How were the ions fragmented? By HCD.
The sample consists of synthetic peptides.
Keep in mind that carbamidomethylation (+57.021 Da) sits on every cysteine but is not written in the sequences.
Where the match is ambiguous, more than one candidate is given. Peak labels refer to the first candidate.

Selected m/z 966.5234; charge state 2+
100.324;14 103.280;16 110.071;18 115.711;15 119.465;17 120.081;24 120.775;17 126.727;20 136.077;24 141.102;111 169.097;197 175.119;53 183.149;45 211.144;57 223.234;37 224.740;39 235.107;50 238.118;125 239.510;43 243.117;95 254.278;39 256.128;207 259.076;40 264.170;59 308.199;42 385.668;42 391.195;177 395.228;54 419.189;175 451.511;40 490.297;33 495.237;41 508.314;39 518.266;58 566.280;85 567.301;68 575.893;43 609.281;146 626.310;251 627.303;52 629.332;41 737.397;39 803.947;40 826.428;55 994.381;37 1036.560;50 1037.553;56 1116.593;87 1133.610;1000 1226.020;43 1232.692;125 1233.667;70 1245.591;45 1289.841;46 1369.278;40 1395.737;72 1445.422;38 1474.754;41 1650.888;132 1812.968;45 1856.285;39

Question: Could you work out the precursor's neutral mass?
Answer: Using (m/z − 1.00728) × 2, the mass is 1931.032 Da.

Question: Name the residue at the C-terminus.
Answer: Arginine [R].

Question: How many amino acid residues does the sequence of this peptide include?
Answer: 18 residues long.

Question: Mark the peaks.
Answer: 136.077 (imm. Y); 141.102 (a2); 169.097 (b2); 175.119 (y1); 183.149 (PL-CO internal); 211.144 (PL internal); 235.107 (AY internal); 238.118 (PSA-H2O internal); 256.128 (PSA internal); 264.170 (b3-H2O); 308.199 (PLP internal); 395.228 (PLPS internal); 419.189 (PSAY internal); 508.314 (PPLSL internal); 567.301 (y10++); 609.281 (y5-NH3); 626.310 (y5); 629.332 (PLPSAY internal); 826.428 (y7); 1036.560 (y9); 1116.593 (y10-NH3); 1133.610 (y10); 1232.692 (y11); 1395.737 (y12); 1650.888 (y15)

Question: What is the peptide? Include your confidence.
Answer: APLPSAYVPPLSLPPCPR - 99%

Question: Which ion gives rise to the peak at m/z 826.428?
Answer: The ion observed at m/z 826.428 is y7. It represents the last 7 residues (SLPPCPR), charge 1+.

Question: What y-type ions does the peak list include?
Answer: y1, y5, y7, y9, y10, y11, y12 and y15.

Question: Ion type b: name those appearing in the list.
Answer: b2.

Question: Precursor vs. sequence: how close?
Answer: With a calculated m/z of 966.5242, the error comes to -0.9 ppm.